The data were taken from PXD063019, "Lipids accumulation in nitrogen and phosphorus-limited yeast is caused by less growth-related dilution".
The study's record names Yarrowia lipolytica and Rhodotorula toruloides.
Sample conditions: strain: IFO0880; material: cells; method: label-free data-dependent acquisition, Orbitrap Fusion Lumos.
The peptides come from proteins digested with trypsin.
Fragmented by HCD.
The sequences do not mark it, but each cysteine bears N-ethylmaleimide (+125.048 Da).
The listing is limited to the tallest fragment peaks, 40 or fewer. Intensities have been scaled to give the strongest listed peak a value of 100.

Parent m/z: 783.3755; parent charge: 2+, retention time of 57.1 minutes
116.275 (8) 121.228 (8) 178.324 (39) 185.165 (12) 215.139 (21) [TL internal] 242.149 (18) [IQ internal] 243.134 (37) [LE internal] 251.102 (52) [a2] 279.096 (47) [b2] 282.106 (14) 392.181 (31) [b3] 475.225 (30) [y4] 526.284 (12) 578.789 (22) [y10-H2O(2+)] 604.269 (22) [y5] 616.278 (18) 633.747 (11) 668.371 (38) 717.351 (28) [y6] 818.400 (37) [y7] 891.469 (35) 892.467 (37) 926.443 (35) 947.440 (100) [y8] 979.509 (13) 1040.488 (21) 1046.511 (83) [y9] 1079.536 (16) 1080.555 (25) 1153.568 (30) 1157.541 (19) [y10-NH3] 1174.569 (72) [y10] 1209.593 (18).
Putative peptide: DYIQVETLEGENR (prob. 0.99)
Modified residues: none
Elemental formula: C66H104N18O26
Monoisotopic mass: 1564.7369 Da
Mass error: -0.3 ppm
Explained intensity: 61%
Order taken from the database: D1-Y2, G10-R13